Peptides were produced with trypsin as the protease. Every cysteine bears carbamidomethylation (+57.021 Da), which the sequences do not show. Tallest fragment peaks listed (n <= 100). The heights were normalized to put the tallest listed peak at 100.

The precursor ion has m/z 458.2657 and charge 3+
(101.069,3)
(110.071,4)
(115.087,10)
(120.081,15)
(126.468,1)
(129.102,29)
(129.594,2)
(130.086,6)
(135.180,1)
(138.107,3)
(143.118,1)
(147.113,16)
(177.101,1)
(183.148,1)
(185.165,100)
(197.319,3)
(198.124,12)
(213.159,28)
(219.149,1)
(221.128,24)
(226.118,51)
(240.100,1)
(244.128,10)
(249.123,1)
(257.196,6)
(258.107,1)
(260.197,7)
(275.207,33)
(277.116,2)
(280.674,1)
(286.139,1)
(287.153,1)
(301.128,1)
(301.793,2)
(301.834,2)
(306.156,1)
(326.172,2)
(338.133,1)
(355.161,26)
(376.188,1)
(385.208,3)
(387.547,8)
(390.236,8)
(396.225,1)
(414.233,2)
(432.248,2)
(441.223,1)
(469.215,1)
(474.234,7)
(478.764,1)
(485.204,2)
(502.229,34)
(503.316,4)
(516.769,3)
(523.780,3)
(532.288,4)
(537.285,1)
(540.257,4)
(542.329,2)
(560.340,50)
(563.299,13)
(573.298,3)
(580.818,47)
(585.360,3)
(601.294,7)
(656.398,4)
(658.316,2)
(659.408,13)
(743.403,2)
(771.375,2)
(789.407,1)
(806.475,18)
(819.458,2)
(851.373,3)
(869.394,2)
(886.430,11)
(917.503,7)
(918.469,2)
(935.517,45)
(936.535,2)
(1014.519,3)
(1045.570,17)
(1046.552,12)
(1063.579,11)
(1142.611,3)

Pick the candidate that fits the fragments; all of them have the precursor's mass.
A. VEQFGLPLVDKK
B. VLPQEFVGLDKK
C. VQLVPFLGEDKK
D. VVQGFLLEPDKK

VLPQEFVGLDKK, labeled B. Count of matched b and y ions: 4 for A, 14 for B, 4 for C and 4 for D.

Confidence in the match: 0.99
Fragment matches:
120.08 → imm. F
129.10 → y1-H2O
129.59 → y2-NH3 2+
130.09 → y1-NH3
138.11 → y2 2+
147.11 → y1
185.17 → a2
198.12 → PQ-CO internal
213.16 → b2
226.12 → PQ internal
244.13 → DK internal
249.12 → EF-CO internal
257.20 → y2-H2O
258.11 → QE internal
275.21 → y2
277.12 → EF internal
280.67 → y5 2+
286.14 → GLD internal
355.16 → PQE internal
376.19 → EFV internal
385.21 → VGLD internal
387.55 → y10 3+
390.24 → y3
414.23 → GLDK internal
502.23 → PQEF internal
503.32 → y4
523.78 → y9-NH3 2+
532.29 → y9 2+
542.33 → y5-H2O
560.34 → y5
580.82 → y10 2+
601.29 → PQEFV internal
658.32 → PQEFVG internal
659.41 → y6
806.48 → y7
917.50 → y8-H2O
935.52 → y8
1045.57 → y9-H2O
1046.55 → y9-NH3
1063.58 → y9
1142.61 → y10-H2O